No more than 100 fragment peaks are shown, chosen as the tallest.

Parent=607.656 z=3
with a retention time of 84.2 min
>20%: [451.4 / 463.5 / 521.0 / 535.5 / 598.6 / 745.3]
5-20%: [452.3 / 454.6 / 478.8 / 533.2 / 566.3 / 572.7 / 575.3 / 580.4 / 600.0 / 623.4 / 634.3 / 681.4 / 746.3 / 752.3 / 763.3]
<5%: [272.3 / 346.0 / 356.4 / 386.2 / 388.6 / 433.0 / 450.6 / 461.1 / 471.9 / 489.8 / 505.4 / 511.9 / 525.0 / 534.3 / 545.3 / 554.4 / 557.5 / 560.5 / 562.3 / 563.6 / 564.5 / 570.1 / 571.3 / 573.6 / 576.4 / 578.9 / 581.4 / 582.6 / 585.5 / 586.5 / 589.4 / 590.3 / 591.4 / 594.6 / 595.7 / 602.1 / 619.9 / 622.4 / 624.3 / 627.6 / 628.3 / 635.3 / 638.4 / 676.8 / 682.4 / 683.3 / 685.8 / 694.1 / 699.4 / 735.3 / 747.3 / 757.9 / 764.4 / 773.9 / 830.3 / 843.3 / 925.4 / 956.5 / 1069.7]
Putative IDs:
#1 [TMTpro]-AC[Carbamidomethyl]FC[Carbamidomethyl]LLEGDK[TMTpro] | confident, 99%
Intensity explained: 30%
Backbone bonds with an ion: 5 of 9
Protein match: RNA polymerase-associated protein CTR9 homolog (CTR9, Q6PD62)
Residues: 135-144
Precursor neutral mass: 1819.946 Da
Order not fixed by the main ion series: A1-L5
Peaks accounted for: y1 451.4, b6^2+ 535.5, b7^2+ 600.0, y3 623.4, y8-18^2+ 634.3, y1 isotope 452.3, b5^2+ 478.8, y2 566.3, y4 752.3, b5 956.5, b8^2+ 628.3, b9^2+ 685.8, y3 isotope 624.3

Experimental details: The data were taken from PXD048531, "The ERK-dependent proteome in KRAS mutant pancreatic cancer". Species sampled: Homo sapiens. Sample details: material: cultured cells; health: pancreatic ductal adenocarcinoma (KRAS mutant); extract: total peptides (global proteome); multiplexed conditions: SCH772984 1 uM vs vehicle (DMSO), 1 h and 24 h; fraction: 8. Protease: trypsin. Acquisition: CID on Orbitrap Fusion Lumos. Fragments were measured at unit resolution, so match them within 0.5 m/z.